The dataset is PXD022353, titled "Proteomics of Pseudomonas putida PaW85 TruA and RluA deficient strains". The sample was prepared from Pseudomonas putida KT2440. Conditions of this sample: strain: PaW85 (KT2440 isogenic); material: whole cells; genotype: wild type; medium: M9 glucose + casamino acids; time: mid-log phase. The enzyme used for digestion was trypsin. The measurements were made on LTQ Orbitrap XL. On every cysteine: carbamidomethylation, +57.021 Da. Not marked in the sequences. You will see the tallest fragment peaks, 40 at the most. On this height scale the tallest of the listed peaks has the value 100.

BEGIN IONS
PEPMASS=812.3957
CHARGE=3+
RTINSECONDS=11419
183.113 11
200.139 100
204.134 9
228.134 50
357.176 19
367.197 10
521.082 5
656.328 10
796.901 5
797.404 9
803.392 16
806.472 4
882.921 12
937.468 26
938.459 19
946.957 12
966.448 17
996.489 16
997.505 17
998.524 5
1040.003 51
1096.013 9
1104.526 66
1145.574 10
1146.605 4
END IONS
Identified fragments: 204.134 y2 +GK; 367.197 y3 +Y; 656.328 y6 +STT; 803.392 y7 +F; 966.448 y8 +Y; 796.901 y13^2; 882.921 y15^2 +GD; 946.957 y16^2 +Q; 996.489 y17^2 +V; 1040.003 y18^2 +S; 1104.526 y19^2 +E; 228.134 b2 +NL; 357.176 b3 +E; 1096.013 y19-NH3^2; 200.139 a2; 797.404 y13^2+i
Best candidate: NLESVQGDERDIIYFSTTYGK, probability 0.99
Modifications: none; Calculated monoisotopic mass: 2434.1652 Da; Matched intensity: 80%; Cleavages seen: 11 of 20; Order not shown by the fragments: N1-L2, G7-D8, E9-I13, S16-T18, G20-K21